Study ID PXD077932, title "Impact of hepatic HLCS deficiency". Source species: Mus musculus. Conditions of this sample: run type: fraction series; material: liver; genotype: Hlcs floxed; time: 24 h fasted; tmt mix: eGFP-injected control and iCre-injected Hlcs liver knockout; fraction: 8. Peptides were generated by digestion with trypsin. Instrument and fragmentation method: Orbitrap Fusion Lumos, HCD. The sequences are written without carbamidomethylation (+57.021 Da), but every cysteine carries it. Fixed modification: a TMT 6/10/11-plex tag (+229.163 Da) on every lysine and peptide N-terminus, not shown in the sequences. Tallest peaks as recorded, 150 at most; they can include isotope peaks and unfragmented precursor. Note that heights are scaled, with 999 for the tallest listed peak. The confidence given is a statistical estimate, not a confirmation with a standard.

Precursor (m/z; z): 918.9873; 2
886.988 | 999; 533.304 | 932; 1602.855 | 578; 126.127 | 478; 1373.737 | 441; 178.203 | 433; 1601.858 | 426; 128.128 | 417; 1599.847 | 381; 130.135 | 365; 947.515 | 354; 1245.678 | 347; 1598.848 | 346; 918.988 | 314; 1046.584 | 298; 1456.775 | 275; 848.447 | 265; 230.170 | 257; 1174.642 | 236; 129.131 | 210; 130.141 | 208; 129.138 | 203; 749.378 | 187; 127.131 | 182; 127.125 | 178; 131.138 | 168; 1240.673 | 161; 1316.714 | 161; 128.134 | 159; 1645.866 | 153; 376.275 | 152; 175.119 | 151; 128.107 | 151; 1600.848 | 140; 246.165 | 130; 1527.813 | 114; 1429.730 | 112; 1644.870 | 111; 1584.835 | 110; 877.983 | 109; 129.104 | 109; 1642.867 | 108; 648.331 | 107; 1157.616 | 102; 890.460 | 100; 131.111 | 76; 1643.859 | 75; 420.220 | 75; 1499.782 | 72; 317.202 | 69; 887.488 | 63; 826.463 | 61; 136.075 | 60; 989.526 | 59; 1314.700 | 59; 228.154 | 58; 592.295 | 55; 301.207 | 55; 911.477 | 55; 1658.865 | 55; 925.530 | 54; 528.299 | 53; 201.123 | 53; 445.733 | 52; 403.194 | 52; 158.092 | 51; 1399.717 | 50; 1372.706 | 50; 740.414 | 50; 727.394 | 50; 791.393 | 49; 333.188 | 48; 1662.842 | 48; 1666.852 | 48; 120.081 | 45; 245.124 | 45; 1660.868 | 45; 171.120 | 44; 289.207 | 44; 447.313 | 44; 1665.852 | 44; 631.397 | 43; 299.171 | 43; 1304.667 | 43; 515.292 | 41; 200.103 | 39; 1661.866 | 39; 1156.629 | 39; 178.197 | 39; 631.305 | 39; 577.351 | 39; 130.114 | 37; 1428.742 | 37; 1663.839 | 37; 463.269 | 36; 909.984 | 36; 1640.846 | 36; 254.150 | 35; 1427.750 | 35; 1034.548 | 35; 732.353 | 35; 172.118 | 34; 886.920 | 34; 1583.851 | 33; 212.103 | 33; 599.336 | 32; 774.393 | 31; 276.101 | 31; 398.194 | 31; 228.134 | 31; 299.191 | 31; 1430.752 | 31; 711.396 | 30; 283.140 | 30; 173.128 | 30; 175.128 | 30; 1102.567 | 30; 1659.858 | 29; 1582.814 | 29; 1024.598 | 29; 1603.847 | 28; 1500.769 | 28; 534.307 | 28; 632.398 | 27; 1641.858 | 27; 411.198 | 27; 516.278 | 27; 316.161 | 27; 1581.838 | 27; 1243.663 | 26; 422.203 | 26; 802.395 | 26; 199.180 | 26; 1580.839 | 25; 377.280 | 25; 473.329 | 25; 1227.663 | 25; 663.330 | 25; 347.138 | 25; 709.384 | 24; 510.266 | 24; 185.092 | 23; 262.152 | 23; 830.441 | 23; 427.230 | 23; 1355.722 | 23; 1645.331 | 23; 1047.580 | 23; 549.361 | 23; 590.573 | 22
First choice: AM[Dioxidation]GAAQVVVTDLSASR
Estimated confidence: very likely
Could also be: none found
Explained intensity: 50%
Backbone bonds with an ion: 15 of 15
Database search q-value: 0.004
Protein: Sorbitol dehydrogenase (Sord, Q64442)
Position in protein: 194-209
Stretches of unproven order: none
Annotation:
126.127: tag reporter
127.125: tag reporter
127.131: tag reporter
128.128: tag reporter
128.134: tag reporter
129.131: tag reporter
129.138: tag reporter
130.135: tag reporter
130.141: tag reporter
131.138: tag reporter
158.092: y1-NH3
175.119: y1
200.103: int(GAA)
230.170: tag ion
245.124: y2-NH3
262.152: y2
299.171: int(AQV)
301.207: b1
316.161: y3-NH3
333.188: y3
403.194: y4-NH3
420.220: y4
515.292: y5-H2O
516.278: y5-NH3
533.304: y5
534.307: y5+i
592.295: b4
631.305: y6-NH3
648.331: y6
663.330: b5
732.353: y7-NH3
749.378: y7
791.393: b6
830.441: y8-H2O
848.447: y8
890.460: b7
909.984: precursor-H2O^2
918.988: precursor^2
947.515: y9
989.526: b8
1046.584: y10
1047.580: y10+i
1156.629: y11-H2O
1157.616: y11-NH3
1174.642: y11
1227.663: y12-H2O
1245.678: y12
1304.667: b11
1316.714: y13
1355.722: y14-H2O
1373.737: y14
1662.842: b15
1663.839: b15+i